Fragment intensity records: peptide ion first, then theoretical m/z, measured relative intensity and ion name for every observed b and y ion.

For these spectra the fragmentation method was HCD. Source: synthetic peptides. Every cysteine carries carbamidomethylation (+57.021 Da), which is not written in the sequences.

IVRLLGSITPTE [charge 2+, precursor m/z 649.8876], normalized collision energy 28
148.0604	3	y(1)
249.1081	10	y(2)
346.1609	100	y(3)
369.2609	2	b(3)
447.2086	13	y(4)
477.3108	5	b(9)^2
525.8372	2	b(10)^2
595.4290	4	b(5)
652.4504	1	b(6)
739.4825	2	b(7)
852.5665	11	b(8)
953.6143	52	b(9)
1151.7147	1	b(11)

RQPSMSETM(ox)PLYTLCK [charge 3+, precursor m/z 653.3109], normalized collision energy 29
147.1128	13	y(1)
285.1670	10	b(2)
307.1435	14	y(2)
420.2275	4	y(3)
447.7413	23	y(7)^2
459.2109	4	b(8)^2
469.2518	7	b(4)
521.2752	20	y(4)
600.2922	19	b(5)
684.3385	35	y(5)
687.3243	13	b(6)
797.4226	10	y(6)
816.3669	30	b(7)
894.4753	100	y(7)
917.4146	15	b(8)
1041.5107	7	y(8)
1064.4500	18	b(9)

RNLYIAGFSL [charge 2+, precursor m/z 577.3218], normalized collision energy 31
132.1019	30	y(1)
219.1339	81	y(2)
366.2024	7	y(3)
547.2987	17	b(4)
660.3828	29	b(5)
731.4199	35	b(6)
788.4413	100	b(7)
935.5098	67	b(8)
1022.5418	14	b(9)

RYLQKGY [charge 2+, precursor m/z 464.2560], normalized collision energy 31
182.0812	48	y(1)
239.1026	30	y(2)
320.1717	14	b(2)
367.1976	23	y(3)
373.7190	50	b(6)^2
433.2558	72	b(3)
561.3143	100	b(4)
689.4093	51	b(5)
746.4308	14	b(6)

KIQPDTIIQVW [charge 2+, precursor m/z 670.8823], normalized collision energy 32
205.0972	87	y(1)
242.1863	2	b(2)
304.1656	50	y(2)
342.1898	2	b(6)^2
370.2449	28	b(3)
398.7318	5	b(7)^2
432.2242	4	y(3)
519.3031	3	b(9)^2
568.8373	4	b(10)^2
582.3246	6	b(5)
683.3723	22	b(6)
796.4564	100	b(7)
909.5404	49	b(8)
1037.5990	51	b(9)
1136.6674	12	b(10)

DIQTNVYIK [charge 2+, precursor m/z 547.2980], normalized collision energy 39
147.1128	93	y(1)
229.1183	40	b(2)
260.1969	67	y(2)
423.2602	100	y(3)
522.3286	27	y(4)
636.3715	27	y(5)
737.4192	53	y(6)
865.4778	33	y(7)

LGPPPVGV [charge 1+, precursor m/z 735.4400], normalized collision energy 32
268.1656	6	b(3)
365.2183	10	b(4)
371.2289	11	y(4)
462.2711	2	b(5)
468.2816	73	y(5)
561.3395	6	b(6)
565.3344	100	y(6)
618.3610	4	b(7)
622.3559	6	y(7)

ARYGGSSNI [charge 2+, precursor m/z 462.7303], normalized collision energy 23
132.1019	29	y(1)
228.1455	6	b(2)
246.1448	15	y(2)
296.6455	4	b(6)^2
333.1768	3	y(3)
340.1616	5	b(7)^2
391.2088	1	b(3)
397.1830	16	b(8)^2
448.2303	3	b(4)
505.2518	8	b(5)
592.2838	25	b(6)
679.3158	37	b(7)
697.3151	3	y(7)
793.3588	100	b(8)

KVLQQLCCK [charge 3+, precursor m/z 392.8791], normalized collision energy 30
147.1128	17	y(1)
228.1707	10	b(2)
234.0907	2	y(3)^2
235.1603	7	b(4)^2
290.6327	2	y(4)^2
307.1435	49	y(2)
341.2547	29	b(3)
467.1741	100	y(3)
469.3133	19	b(4)
580.2582	33	y(4)
597.3719	8	b(5)
708.3168	3	y(5)

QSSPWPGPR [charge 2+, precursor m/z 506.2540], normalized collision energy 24
175.1190	11	y(1)
216.0979	9	b(2)
303.1299	4	b(3)
329.1932	6	y(3)
355.1927	100	y(6)^2
398.7086	4	y(7)^2
426.2459	72	y(4)
612.3253	8	y(5)
709.3780	30	y(6)
796.4100	19	y(7)
883.4421	6	y(8)

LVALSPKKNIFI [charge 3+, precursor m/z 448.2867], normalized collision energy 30
132.1019	14	y(1)
213.1598	33	b(2)
279.1703	40	y(2)
284.1969	12	b(3)
430.2737	21	y(7)^2
473.7896	32	y(8)^2
476.3029	3	b(9)^2
484.3130	2	b(5)
530.3317	11	y(9)^2
565.8502	100	y(10)^2
606.3792	3	b(11)^2
615.3845	51	y(11)^2
634.3923	3	y(5)
762.4872	3	y(6)
859.5400	19	y(7)
946.5720	12	y(8)
951.5986	6	b(9)
1059.6561	2	y(9)

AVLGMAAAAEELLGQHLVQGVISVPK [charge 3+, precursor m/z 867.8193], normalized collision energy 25
171.1128	51	b(2)
244.1656	27	y(2)
284.1969	21	b(3)
341.2183	22	b(4)
343.2340	3	y(3)
430.2660	6	y(4)
472.2588	23	b(5)
543.2960	27	b(6)
543.3501	5	y(5)
588.8586	4	y(11)^2
614.3331	21	b(7)
652.8879	3	y(12)^2
681.3986	33	y(13)^2
685.3702	17	b(8)
699.4399	4	y(7)
737.9407	10	y(14)^2
756.4073	7	b(9)
781.9034	3	b(16)^2
794.4827	9	y(15)^2
827.4985	10	y(8)
838.4454	1	b(17)^2
859.0040	13	y(16)^2
885.4499	3	b(10)
887.9797	1	b(18)^2
923.5253	34	y(17)^2
926.5670	5	y(9)
959.0438	70	y(18)^2
980.5197	1	b(20)^2
994.5624	86	y(19)^2
1014.4924	2	b(11)
1030.0809	93	y(20)^2
1039.6510	2	y(10)
1065.5995	100	y(21)^2
1127.5765	3	b(12)
1131.1198	31	y(22)^2
1159.6305	88	y(23)^2
1176.7100	3	y(11)
1216.1725	43	y(24)^2
1240.6606	3	b(13)
1361.7899	3	y(13)